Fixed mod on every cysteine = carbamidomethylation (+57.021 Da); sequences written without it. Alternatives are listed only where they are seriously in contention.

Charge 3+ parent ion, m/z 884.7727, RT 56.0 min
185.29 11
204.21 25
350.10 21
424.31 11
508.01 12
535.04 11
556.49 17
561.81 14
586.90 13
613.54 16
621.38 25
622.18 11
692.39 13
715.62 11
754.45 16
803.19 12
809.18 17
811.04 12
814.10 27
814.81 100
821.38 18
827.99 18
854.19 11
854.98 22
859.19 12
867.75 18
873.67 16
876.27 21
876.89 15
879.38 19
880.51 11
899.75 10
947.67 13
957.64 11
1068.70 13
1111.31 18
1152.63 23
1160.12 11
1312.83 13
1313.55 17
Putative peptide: LVHGQCFATVGAVSNPDHMNISLGK, 0.90
Matched intensity: 21%
Backbone bonds with an ion: 5 of 24
From protein: Large ribosomal subunit protein uL2 (rplB, A9W4Q4)
Species: Methylorubrum extorquens
Residues whose order the peaks leave open: L1-H3, G4-A12, V13-N15, P16-N20, I21-L23, G24-K25
Peak annotations:
y2 204.21
y10 1111.31
y10 2+ 556.49
b3 350.10
b12 2+ 621.38
b20 2+ 1068.70
a2 185.29
y11 2+ or y6-H2O 613.54

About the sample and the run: The sample was prepared from Methylorubrum extorquens PA1. Sample conditions: strain: PA1; material: bacterial cells; setting: in planta (Arabidopsis thaliana phyllosphere). For digestion, trypsin was used. Spectra were recorded on Orbitrap Fusion using HCD fragmentation. The fragment scans are low resolution (about ±0.5 m/z).